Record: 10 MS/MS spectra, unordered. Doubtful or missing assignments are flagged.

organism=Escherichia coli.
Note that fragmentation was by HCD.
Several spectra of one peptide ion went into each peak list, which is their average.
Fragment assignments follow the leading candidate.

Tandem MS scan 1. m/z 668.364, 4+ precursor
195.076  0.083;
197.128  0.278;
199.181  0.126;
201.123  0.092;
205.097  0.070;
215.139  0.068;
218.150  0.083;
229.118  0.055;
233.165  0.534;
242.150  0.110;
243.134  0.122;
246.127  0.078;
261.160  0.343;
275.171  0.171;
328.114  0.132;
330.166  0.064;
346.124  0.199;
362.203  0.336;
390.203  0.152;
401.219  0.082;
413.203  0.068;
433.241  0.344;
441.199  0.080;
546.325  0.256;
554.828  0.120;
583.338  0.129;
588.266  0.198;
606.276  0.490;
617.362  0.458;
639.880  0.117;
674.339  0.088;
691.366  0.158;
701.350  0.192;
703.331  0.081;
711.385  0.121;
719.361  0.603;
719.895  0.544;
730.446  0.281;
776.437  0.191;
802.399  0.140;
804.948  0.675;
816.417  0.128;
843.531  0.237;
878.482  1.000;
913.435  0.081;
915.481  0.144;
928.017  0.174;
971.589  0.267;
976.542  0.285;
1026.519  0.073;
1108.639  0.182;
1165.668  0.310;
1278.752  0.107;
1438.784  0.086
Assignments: 218.15 (y2 +AK); 275.17 (y3 +G); 362.20 (y4 +S); 433.24 (y5 +A); 546.33 (y6 +L); 617.36 (y7 +A); 730.45 (y8 +L); 843.53 (y9 +L); 971.59 (y10 +Q); 1108.64 (y11 +H); 554.83 (y11²⁺); 1165.67 (y12 +G); 583.34 (y12²⁺); 1278.75 (y13 +L); 639.88 (y13²⁺); 1438.78 (y14 +C(cam)); 719.90 (y14²⁺); 776.44 (y15²⁺ +I); 804.95 (y16²⁺ +G); 878.48 (y17²⁺ +F); 928.02 (y18²⁺ +V); 976.54 (y19²⁺ +P); 261.16 (b2 +FL); 390.20 (b3 +E); 606.28 (b5 +TD); 719.36 (b6 +I); 816.42 (b7 +P); 915.48 (b8 +V); 201.12 (y2-NH3); 711.39 (y14-NH3²⁺); 588.27 (b5-H2O); 701.35 (b6-H2O); 233.17 (a2); 691.37 (a6); 197.13 (internal PV); 205.10 (internal FG); 215.14 (internal LE-CO); 229.12 (internal DI); 242.15 (internal QL); 243.13 (internal LE); 328.11 (internal ETD-H2O); 330.17 (internal TDI); 346.12 (internal ETD); 401.22 (internal PVFG); 674.34 (internal PVFGIC(cam))
Ranking:
  FLETDIPVFGIC(cam)LGHQLLALASGAK, 99%
Protein match: Carbamoyl phosphate synthase small chain (carA, P0A6F1)
Location: 258-282

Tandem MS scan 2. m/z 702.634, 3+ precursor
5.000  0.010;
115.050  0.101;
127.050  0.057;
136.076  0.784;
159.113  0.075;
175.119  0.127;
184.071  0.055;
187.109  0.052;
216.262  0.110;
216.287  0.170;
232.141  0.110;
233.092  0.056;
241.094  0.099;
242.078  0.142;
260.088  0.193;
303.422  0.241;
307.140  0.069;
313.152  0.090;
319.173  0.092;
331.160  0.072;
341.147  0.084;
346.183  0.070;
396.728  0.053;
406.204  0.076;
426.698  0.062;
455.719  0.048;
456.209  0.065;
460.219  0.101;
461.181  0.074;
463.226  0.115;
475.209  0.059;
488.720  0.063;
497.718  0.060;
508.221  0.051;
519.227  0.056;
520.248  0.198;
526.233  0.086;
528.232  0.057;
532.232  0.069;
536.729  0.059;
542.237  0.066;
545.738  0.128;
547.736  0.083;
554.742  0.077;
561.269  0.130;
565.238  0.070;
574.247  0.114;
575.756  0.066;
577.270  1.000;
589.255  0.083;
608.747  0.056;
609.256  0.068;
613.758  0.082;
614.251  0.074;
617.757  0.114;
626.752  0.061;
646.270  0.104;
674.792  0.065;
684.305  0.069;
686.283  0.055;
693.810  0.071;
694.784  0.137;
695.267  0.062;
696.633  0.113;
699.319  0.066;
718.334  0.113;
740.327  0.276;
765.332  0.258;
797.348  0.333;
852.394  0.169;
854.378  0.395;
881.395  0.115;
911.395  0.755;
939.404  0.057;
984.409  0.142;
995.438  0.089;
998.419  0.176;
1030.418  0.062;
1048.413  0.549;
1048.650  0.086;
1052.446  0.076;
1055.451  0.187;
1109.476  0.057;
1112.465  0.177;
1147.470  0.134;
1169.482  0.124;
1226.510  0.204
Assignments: 740.33 (y8); 797.35 (y9 +G); 854.38 (y10 +G); 911.40 (y11 +G); 456.21 (y11²⁺); 998.42 (y12 +S); 1055.45 (y13 +G); 528.23 (y13²⁺); 695.27 (y17²⁺); 115.05 (b2 +GG); 519.23 (y13-H2O²⁺); 686.28 (y17-H2O²⁺); 184.07 (b3-H2O); 241.09 (b4-H2O); 699.32 (b10-H2O); 696.63 (prec-H2O³⁺); 136.08 (immonium Y)
Ranking:
  GGSGGGGSISGGGYGSGGGSGGRYGSG, 90%

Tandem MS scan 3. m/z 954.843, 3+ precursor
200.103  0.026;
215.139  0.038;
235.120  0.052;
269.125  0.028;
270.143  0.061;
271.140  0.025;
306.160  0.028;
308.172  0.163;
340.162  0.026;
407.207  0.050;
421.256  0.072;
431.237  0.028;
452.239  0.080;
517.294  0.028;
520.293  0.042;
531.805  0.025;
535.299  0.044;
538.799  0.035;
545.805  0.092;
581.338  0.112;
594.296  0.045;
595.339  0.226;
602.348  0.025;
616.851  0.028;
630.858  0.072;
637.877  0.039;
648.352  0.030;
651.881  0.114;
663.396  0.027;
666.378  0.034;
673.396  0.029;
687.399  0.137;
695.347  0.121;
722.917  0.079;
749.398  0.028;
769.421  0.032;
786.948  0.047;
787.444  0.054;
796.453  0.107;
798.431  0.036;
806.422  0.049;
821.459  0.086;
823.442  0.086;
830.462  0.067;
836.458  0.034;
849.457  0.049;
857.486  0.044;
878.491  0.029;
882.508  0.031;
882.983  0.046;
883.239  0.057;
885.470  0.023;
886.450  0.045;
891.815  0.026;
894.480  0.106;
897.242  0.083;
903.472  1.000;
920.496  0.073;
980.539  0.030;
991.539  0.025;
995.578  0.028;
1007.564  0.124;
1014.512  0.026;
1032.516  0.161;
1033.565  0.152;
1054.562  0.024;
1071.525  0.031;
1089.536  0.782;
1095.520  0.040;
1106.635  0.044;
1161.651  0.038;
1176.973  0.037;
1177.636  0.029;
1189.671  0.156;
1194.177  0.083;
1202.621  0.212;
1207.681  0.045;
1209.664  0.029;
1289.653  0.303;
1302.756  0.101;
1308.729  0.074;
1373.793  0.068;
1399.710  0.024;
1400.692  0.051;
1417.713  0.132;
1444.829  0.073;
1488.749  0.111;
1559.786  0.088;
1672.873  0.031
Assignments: 306.16 (y2 +MR); 407.21 (y3 +T); 520.29 (y4 +L); 648.35 (y5 +Q); 749.40 (y6 +T); 806.42 (y7 +G); 903.47 (y8 +P); 452.24 (y8²⁺); 1032.52 (y9 +E); 1089.54 (y10 +G); 1202.62 (y11 +I); 1289.65 (y12 +S); 308.17 (b3 +GHI); 421.26 (b4 +I); 535.30 (b5 +N); 663.40 (b6 +K); 849.46 (b8 +GE); 920.50 (b9 +A); 517.29 (b10²⁺ +I); 545.81 (b11²⁺ +G); 1189.67 (b12 +V); 595.34 (b12²⁺); 1302.76 (b13 +I); 651.88 (b13²⁺); 1373.79 (b14 +A); 687.40 (b14²⁺); 1444.83 (b15 +A); 722.92 (b15²⁺); 787.44 (b16²⁺ +Q(deam)); 885.47 (y8-H2O); 886.45 (y8-NH3); 1014.51 (y9-H2O); 1071.53 (y10-H2O); 1400.69 (y13-H2O); 878.49 (b18-H2O²⁺); 821.46 (a8); 215.14 (internal LT)
Ranking:
  GHIINKGEAIGVIAAQ(deam)SIGEPGTQLTMR, 99%
Protein match: DNA-directed RNA polymerase subunit beta' (rpoC, P0A8T7)
Location: 906-933

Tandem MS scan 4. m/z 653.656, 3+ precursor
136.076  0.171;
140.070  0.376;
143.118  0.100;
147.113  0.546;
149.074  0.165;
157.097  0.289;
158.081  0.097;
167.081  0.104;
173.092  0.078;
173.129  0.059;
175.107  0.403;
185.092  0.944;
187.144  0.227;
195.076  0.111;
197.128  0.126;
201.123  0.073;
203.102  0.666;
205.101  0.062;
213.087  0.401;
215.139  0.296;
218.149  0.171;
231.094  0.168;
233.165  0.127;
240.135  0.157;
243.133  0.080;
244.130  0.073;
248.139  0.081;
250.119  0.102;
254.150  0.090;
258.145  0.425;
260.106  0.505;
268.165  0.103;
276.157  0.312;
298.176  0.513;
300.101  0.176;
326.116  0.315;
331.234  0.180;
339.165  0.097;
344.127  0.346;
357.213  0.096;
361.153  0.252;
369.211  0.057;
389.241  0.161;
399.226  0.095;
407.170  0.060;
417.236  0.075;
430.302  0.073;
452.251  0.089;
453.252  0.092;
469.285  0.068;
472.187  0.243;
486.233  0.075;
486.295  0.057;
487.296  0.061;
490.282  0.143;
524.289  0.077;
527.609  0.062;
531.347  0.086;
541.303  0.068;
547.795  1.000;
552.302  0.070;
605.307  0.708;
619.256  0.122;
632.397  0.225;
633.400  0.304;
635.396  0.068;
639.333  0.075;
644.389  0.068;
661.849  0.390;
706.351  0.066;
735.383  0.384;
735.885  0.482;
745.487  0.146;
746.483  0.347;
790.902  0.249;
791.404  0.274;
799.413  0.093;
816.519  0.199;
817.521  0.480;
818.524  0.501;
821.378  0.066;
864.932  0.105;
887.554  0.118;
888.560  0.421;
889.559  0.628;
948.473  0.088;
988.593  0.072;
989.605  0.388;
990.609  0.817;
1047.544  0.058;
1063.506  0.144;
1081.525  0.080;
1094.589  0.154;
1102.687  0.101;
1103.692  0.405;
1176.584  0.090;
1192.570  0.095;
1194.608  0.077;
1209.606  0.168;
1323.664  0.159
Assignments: 147.11 (y1 +K); 276.16 (y2 +E); 389.24 (y3 +L); 552.30 (y4 +Y); 639.33 (y5 +S); 490.28 (y8²⁺ +RLA); 1094.59 (y9 +D); 547.80 (y9²⁺); 1209.61 (y10 +N(deam)); 605.31 (y10²⁺); 661.85 (y11²⁺ +L); 735.38 (y12²⁺ +F); 799.41 (y13²⁺ +Q); 864.93 (y14²⁺ +M); 231.09 (b2 +ET); 258.15 (y2-H2O); 790.90 (y13-NH3²⁺); 213.09 (b2-H2O); 344.13 (b3-H2O); 472.19 (b4-H2O); 619.26 (b5-H2O); 203.10 (a2); 361.15 (internal TMQ); 407.17 (internal MQF); 136.08 (immonium Y); 735.89 (y12²⁺ iso1); 791.40 (y13-NH3²⁺ iso1)
Ranking:
  ETMQFLN(deam)DRLASYLEK, 99%

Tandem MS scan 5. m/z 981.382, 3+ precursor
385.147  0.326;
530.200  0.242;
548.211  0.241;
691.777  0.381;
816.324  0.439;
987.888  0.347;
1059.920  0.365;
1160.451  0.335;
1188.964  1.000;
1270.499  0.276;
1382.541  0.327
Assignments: 816.32 (y11); 1382.54 (y19); 691.78 (y19²⁺); 987.89 (y27²⁺); 1059.92 (y29²⁺ +GS); 1160.45 (y32²⁺ +GGS); 1188.96 (y33²⁺ +G); 1270.50 (y34²⁺ +Y); 385.15 (b6-H2O); 548.21 (b7-H2O)
Ranking:
  GGSGGSYGGGSGSGGGSGGGYGGGSGGGHSGGSGGGHSGG, 60%
  anything else, 40%

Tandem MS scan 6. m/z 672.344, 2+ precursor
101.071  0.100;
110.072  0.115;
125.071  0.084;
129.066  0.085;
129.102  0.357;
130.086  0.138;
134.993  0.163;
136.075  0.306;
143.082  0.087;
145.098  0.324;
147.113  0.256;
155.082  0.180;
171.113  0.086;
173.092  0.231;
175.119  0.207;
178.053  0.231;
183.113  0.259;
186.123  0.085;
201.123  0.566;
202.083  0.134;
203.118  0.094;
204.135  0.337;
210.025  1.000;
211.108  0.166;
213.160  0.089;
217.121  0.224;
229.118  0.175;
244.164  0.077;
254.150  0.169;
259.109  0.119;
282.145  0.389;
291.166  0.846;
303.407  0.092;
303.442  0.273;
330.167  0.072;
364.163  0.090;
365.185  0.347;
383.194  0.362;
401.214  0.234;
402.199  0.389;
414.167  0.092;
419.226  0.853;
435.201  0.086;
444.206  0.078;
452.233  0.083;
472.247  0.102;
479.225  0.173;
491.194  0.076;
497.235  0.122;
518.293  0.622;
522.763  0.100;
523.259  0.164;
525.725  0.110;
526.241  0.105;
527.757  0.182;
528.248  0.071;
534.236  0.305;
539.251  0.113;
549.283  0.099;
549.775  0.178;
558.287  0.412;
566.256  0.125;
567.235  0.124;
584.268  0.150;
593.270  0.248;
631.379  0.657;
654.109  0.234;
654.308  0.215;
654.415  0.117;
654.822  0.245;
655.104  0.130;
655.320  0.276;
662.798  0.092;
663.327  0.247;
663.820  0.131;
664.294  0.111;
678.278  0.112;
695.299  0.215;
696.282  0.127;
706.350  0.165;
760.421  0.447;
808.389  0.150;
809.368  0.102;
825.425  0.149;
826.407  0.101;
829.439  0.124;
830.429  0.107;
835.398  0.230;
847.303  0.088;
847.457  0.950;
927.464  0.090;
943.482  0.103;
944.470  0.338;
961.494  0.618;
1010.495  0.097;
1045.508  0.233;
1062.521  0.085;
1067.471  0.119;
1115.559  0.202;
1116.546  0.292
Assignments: 147.11 (y1 +K); 204.14 (y2 +G); 291.17 (y3 +S); 419.23 (y4 +Q); 518.29 (y5 +V); 631.38 (y6 +L); 760.42 (y7 +E); 847.46 (y8 +S); 961.49 (y9 +N); 211.11 (b2 +E(pyro)V); 282.15 (b3 +A); 383.19 (b4 +T); 497.24 (b5 +N); 584.27 (b6 +S); 129.10 (y1-H2O); 130.09 (y1-NH3); 186.12 (y2-H2O); 401.21 (y4-H2O); 402.20 (y4-NH3); 829.44 (y8-H2O); 830.43 (y8-NH3); 943.48 (y9-H2O); 944.47 (y9-NH3); 472.25 (y9-H2O²⁺); 1045.51 (y10-NH3); 523.26 (y10-NH3²⁺); 1116.55 (y11-NH3); 558.29 (y11-H2O²⁺); 365.19 (b4-H2O); 479.23 (b5-H2O); 566.26 (b6-H2O); 567.24 (b6-NH3); 695.30 (b7-H2O); 696.28 (b7-NH3); 808.39 (b8-H2O); 809.37 (b8-NH3); 183.11 (a2); 254.15 (a3); 145.10 (internal AT-CO); 155.08 (internal AT-H2O); 171.11 (internal VA); 173.09 (internal AT); 202.08 (internal NS); 213.16 (internal LV); 330.17 (internal SEL); 444.21 (internal NSEL); 101.07 (immonium Q)
Ranking:
  E(pyro)VATNSELVQSGK, 99%

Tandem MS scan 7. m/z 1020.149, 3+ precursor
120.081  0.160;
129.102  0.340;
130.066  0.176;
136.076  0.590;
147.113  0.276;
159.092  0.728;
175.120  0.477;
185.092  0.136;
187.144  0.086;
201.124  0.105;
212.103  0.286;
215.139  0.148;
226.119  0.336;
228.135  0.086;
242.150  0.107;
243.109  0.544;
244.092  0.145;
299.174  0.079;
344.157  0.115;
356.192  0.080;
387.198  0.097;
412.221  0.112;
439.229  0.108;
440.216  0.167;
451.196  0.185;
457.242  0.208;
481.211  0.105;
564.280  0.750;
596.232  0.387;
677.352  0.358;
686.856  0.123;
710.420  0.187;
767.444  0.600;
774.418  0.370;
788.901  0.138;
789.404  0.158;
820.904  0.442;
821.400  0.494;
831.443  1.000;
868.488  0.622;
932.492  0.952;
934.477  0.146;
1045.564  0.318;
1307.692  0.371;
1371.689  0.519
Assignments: 175.12 (y1 +R); 451.20 (y3 +M(ox)E); 564.28 (y4 +L); 677.35 (y5 +L); 774.42 (y6 +P); 831.44 (y7 +G); 932.49 (y8 +T); 1045.56 (y9 +L); 1371.69 (y12 +PND); 820.90 (y15²⁺ +PGD); 243.11 (b3 +GGQ); 356.19 (b4 +L); 457.24 (b5 +T); 387.20 (y3-CH4SO); 710.42 (y6-CH4SO); 767.44 (y7-CH4SO); 868.49 (y8-CH4SO); 1307.69 (y12-CH4SO); 788.90 (y15-CH4SO²⁺); 439.23 (b5-H2O); 440.22 (b5-NH3); 187.14 (internal LT-CO); 212.10 (internal PN); 215.14 (internal LT); 242.15 (internal QL); 299.17 (internal GQL); 481.21 (internal PGDPN); 596.23 (internal PGDPND); 159.09 (immonium W); 789.40 (y15-CH4SO²⁺ iso1); 821.40 (y15²⁺ iso1)
Ranking:
  GGQLTTTTEVEN(deam)WPGDPNDLTGPLLM(ox)ER, 75%
  GGQLTTTTEVENWPGDPN(deam)DLTGPLLM(ox)ER, 10%
The doubt is over which residue is modified.
Protein match: Thioredoxin reductase (trxB, P0A9P4)
Location: 41-68

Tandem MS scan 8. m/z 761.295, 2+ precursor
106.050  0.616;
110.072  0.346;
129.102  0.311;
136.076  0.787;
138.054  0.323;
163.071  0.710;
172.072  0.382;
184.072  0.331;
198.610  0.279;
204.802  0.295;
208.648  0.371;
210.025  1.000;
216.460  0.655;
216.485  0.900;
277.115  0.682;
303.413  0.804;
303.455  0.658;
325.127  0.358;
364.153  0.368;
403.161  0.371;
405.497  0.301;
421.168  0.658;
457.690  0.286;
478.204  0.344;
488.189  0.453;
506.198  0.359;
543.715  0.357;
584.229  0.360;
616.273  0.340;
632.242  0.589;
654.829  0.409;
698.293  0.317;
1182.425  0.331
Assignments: 106.05 (y1 +S); 163.07 (y2 +G); 277.12 (y4 +GG); 421.17 (y6 +GS); 584.23 (y7 +Y); 172.07 (b3 +GGG); 506.20 (b7); 403.16 (y6-H2O); 325.13 (b6-H2O); 488.19 (b7-H2O); 632.24 (b9-H2O); 478.20 (a7); 136.08 (immonium Y)
Ranking:
  GGGGGGYGSGGSSYGSGGGS, 90%

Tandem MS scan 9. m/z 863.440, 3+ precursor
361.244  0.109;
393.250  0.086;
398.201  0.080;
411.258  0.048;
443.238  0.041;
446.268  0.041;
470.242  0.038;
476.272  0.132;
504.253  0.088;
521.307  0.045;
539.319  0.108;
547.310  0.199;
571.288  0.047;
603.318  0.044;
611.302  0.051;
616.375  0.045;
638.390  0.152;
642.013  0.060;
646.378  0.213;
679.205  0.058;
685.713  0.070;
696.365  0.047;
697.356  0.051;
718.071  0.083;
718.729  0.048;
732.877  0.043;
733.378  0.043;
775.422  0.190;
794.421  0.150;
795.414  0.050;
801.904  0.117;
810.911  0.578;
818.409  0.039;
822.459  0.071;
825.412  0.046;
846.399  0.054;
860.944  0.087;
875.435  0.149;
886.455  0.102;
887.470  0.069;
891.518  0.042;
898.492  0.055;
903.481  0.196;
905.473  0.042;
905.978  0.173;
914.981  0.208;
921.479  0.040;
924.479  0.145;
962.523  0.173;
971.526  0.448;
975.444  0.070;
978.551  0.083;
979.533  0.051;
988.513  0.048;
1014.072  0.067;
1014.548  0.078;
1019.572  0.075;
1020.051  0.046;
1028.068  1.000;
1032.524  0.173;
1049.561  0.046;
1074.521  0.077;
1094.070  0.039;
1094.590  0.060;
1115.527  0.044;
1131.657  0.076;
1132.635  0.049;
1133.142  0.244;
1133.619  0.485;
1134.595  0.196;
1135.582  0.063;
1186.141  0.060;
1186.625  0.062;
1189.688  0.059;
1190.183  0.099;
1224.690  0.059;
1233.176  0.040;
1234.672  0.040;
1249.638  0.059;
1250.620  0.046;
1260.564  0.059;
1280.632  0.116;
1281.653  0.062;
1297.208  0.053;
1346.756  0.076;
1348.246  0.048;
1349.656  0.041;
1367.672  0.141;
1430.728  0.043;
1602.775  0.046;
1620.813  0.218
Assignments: 504.25 (y6); 603.32 (y7 +V); 818.41 (y9 +NT); 875.44 (y10 +G); 988.51 (y11 +L); 1135.58 (y12 +F); 1249.64 (y14 +GG); 795.41 (y18²⁺)
Ranking:
  GDDSNVIGAIGGAVLGGFLGNTVGGGTGR, 90%
Protein match: Outer membrane lipoprotein SlyB (slyB, P0A905)
Location: 56-84

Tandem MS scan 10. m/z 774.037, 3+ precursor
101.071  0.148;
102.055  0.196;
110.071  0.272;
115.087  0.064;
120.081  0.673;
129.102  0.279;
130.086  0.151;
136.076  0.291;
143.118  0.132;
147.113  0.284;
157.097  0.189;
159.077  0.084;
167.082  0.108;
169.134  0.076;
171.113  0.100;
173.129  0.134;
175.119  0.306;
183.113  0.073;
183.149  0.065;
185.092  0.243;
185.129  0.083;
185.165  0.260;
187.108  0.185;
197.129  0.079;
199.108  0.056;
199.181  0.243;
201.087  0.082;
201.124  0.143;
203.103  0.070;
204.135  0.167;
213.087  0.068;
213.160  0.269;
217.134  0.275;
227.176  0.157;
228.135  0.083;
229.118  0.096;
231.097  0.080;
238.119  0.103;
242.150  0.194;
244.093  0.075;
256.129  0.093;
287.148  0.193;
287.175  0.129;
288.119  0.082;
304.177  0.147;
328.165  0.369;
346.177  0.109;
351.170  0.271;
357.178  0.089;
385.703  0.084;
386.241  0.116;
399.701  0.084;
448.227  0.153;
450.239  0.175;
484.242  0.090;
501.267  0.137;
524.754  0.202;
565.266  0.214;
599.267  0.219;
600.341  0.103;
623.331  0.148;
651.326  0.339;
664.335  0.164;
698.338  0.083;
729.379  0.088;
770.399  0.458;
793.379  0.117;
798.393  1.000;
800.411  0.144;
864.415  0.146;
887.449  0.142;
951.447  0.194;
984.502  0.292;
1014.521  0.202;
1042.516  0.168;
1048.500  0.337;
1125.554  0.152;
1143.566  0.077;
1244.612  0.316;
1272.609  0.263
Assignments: 147.11 (y1 +K); 204.14 (y2 +G); 351.17 (y3 +M(ox)); 450.24 (y4 +V); 565.27 (y5 +D); 664.34 (y6 +V); 793.38 (y7 +E); 864.42 (y8 +A); 951.45 (y9 +S); 1048.50 (y10 +P); 524.75 (y10²⁺); 304.18 (b2 +FR); 651.33 (b5 +PSY); 798.39 (b6 +F); 399.70 (b6²⁺); 448.23 (b7²⁺ +P); 1042.52 (b8 +F); 1143.57 (b9 +T); 1272.61 (b10 +E); 129.10 (y1-H2O); 130.09 (y1-NH3); 187.11 (y2-NH3); 287.18 (y3-CH4SO); 386.24 (y4-CH4SO); 501.27 (y5-CH4SO); 600.34 (y6-CH4SO); 729.38 (y7-CH4SO); 800.41 (y8-CH4SO); 887.45 (y9-CH4SO); 984.50 (y10-CH4SO); 287.15 (b2-NH3); 1125.55 (b9-H2O); 623.33 (a5); 770.40 (a6); 1014.52 (a8); 1244.61 (a10); 157.10 (internal PS-CO); 159.08 (internal SA); 167.08 (internal PS-H2O); 185.09 (internal PS); 201.09 (internal AE); 201.12 (internal EV-CO); 203.10 (internal TE-CO); 213.09 (internal TE-H2O); 229.12 (internal EV); 231.10 (internal TE); 238.12 (internal PSA-H2O); 256.13 (internal PSA); 288.12 (internal SAE); 328.17 (internal PFT-H2O); 346.18 (internal PFT); 484.24 (internal PSAEV); 599.27 (internal PSAEVD); 102.06 (immonium E); 120.08 (immonium F); 136.08 (immonium Y)
Ranking:
  FRPSYFPFTEPSAEVDVM(ox)GK, 80%
  FRPSYFPFTEPSAEVN(deam)VM(ox)GK, 10%